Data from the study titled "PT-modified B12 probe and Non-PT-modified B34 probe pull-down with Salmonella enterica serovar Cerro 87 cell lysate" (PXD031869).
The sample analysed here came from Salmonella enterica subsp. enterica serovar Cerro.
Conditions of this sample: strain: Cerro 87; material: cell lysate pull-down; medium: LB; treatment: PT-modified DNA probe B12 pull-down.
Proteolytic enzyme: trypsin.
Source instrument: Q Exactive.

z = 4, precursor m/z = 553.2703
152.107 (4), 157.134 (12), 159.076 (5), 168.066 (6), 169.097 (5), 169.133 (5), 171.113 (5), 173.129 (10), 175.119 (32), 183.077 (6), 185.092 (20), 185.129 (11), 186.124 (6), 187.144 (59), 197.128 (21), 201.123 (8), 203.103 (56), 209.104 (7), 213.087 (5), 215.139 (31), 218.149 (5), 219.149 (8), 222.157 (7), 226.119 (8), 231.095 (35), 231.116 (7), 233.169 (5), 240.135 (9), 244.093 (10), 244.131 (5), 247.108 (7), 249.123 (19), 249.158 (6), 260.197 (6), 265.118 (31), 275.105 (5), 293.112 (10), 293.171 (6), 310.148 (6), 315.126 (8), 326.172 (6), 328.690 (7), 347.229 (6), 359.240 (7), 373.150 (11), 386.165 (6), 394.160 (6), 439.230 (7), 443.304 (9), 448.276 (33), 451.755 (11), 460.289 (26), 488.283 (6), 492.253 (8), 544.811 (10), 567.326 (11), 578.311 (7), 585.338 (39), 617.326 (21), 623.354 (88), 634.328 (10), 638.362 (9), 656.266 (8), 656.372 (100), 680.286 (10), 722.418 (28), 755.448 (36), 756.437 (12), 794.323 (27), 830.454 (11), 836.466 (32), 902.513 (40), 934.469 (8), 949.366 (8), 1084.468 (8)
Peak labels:
y2 +LK	260.197
y3 +S	347.229
y4 +T	448.276
y5 +H	585.338
y5++	293.171
y6 +A	656.372
y6++	328.690
y7 +V	755.448
y8 +F	902.513
y8++	451.755
b2 +IT	215.139
y5-H2O	567.326
y6-H2O	638.362
b2-H2O	197.128
b3-H2O	326.172
a2	187.144
internal AHT	310.148
internal TEY	394.160
internal HTSL	439.230
Shortlist:
- ITEYEKDENGEFVAHTSLK | probable
Modifications: none
Mass error: -0.8 ppm
Explained intensity: 37%
Backbone bonds with an ion: 8 of 18
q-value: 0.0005
Residues the ladder does not order: I1-T2, E3-E11, L18-K19